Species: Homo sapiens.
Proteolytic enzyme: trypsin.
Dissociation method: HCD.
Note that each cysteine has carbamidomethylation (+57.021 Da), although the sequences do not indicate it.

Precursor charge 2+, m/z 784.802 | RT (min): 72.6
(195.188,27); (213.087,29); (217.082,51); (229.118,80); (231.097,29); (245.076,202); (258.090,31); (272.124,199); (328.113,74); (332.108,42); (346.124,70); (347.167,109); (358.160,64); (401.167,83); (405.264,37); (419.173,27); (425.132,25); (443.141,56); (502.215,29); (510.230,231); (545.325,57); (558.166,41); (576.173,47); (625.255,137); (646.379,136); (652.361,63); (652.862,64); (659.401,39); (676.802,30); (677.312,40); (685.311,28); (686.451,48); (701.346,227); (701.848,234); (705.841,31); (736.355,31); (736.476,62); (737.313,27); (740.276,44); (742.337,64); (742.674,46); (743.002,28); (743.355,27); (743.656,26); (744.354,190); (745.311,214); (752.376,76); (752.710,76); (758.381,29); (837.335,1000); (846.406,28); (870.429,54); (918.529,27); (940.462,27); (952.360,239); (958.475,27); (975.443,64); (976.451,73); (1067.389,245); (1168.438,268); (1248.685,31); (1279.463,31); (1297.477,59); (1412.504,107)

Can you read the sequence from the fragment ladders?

Charge 2+ and m/z 784.802 put the neutral mass of the precursor at 1567.589 Da.

y ladder as read from the C-terminus, with water plus a proton (19.018) as the base:
y ion 347.167: +328.149 = residues left unassigned
y ion 510.230: +163.063 = Y
y ion 625.255: +115.025 = D
y ion 740.276: +115.021 = D
y ion 837.335: +97.059 = P
y ion 952.360: +115.025 = D
y ion 1067.389: +115.029 = D
y ion 1168.438: +101.049 = T
y ion 1297.477: +129.039 = E
y ion 1412.504: +115.027 = D
From the final y ion to the full peptide (MH+): 156.09 = a gap (could be R, or G + V, in either order)

The b ions, taken from the N-terminus, build up from a proton (1.007):
b2 272.124: +271.117 = a gap (could be D + R, in either order)
b3 401.167: +129.043 = E
b4 502.215: +101.048 = T
b ion 1279.463: +777.248 = residues left unassigned
Between the last b ion and the whole peptide (MH+ - H2O): 271.12 = a gap (could be D + R, in either order)

From b 1279.463, y 347.167 and the neutral mass: 57.03 = G

What the steps support is [156.09 Da]DETDDPDDYG[271.12 Da]; they leave the rest open.

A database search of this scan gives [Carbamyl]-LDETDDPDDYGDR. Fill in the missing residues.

- [Carbamyl]-L: calculated 156.090, observed 156.09
- DR: calculated 271.128, observed 271.12
Its calculated mass is 1567.591 Da, and the precursor gives 1567.589.

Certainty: high, 99%
Fragment assignments: {"347.17": "y3", "510.23": "y4", "625.26": "y5", "740.28": "y6", "837.34": "y7", "419.17": "y7++", "952.36": "y8", "1067.39": "y9", "1168.44": "y10", "1297.48": "y11", "1412.50": "y12", "272.12": "b2", "401.17": "b3", "502.22": "b4", "1279.46": "b11", "213.09": "internal DP", "217.08": "internal TD", "231.10": "internal ET", "245.08": "internal DE", "328.11": "internal DDP", "332.11": "internal TDD", "346.12": "internal DET", "443.14": "internal DDPD"}